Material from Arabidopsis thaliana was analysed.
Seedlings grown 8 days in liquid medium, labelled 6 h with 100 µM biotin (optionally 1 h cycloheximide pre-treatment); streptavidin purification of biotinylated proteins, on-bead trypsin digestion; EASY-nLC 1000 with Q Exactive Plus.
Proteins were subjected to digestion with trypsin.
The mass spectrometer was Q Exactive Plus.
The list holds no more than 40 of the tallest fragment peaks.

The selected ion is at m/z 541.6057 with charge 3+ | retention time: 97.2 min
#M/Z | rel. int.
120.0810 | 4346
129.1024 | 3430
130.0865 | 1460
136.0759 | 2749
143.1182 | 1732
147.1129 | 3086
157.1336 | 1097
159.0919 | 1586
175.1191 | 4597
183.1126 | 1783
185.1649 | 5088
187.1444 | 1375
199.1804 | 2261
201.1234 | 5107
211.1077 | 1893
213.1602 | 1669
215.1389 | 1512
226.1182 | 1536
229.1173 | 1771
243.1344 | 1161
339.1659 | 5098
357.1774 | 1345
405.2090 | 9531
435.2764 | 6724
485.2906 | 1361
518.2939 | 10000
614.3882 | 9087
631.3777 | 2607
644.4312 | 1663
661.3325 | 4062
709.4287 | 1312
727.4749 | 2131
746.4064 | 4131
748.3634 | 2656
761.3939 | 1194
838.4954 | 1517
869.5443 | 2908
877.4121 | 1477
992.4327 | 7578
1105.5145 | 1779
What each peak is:
175.1191 y1+ +R
405.2090 y3+ +TE
518.2939 y4+ +L
631.3777 y5+ +L
746.4064 y6+ +D
661.3325 b5+
748.3634 b6+ +S
877.4121 b7+ +E
992.4327 b8+ +D
1105.5145 b9+ +L
187.1444 int LT-CO
201.1234 int LD-CO
215.1389 int LT
229.1173 int LD
243.1344 int EL
120.0810 immonium F
Peptide matches:
- FRELDSEDLLTER (prob. 0.99)
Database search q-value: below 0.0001; Residues whose order the peaks leave open: F1-D5, T11-E12